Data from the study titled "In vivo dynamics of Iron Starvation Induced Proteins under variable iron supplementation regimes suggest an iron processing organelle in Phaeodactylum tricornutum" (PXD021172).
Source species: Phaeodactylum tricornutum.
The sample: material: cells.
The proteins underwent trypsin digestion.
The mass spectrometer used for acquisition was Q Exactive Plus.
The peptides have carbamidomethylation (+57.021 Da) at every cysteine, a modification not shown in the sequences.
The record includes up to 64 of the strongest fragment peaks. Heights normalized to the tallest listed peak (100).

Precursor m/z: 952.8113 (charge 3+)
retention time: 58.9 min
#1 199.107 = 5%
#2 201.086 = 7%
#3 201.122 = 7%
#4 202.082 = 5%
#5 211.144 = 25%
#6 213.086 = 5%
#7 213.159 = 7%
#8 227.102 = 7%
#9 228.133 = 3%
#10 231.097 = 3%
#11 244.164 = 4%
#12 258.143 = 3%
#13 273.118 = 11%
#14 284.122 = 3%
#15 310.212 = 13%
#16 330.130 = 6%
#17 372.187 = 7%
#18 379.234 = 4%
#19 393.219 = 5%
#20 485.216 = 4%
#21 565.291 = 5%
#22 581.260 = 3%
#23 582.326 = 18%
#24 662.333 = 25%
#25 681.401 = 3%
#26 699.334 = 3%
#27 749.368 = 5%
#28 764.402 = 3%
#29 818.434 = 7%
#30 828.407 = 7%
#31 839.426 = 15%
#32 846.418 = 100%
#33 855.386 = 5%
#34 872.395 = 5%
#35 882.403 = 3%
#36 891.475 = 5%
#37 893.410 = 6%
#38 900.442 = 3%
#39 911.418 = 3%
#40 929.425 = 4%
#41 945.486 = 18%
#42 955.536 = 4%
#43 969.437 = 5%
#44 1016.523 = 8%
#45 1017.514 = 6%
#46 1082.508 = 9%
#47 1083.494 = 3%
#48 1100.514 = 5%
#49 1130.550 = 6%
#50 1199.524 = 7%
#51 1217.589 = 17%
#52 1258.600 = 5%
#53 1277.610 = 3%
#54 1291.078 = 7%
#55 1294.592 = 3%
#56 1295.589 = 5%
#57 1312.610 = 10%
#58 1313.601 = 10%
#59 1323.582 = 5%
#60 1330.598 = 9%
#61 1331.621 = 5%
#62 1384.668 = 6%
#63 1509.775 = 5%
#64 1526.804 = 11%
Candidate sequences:
* ETPEGGTGSLSNSIPLVSNAVPSPTSETK	90%
Molecular formula: C120H198N32O48 | Calculated mass: 2855.4036 Da | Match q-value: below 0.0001 | Source protein: Uncharacterized protein (PHATR_46709, B5Y3J3) | Position in protein: 699-727 | Neutral mass: 2855.412 Da
What each peak is: 199.107 [int TP] | 201.122 [int SL] | 202.082 [int SN] | 211.144 [int IP] | 213.086 [b2-H2O] | 213.159 [int LV] | 227.102 [int PE] | 231.097 [b2] | 258.143 [int GSL] | 273.118 [int SNA] | 284.122 [int PEG] | 310.212 [int PLV] | 372.187 [int VSNA] | 582.326 [int PLVSNA] | 662.333 [y6] | 749.368 [y7] | 828.407 [y8-H2O] | 846.418 [y8] | 911.418 [b10-H2O] | 929.425 [b10] | 945.486 [y9] | 1016.523 [y10] | 1130.550 [y11] | 1199.524 [b13-H2O] | 1217.589 [y12] | 1312.610 [b14-H2O] | 1330.598 [b14] | 1509.775 [y15-NH3] | 1526.804 [y15]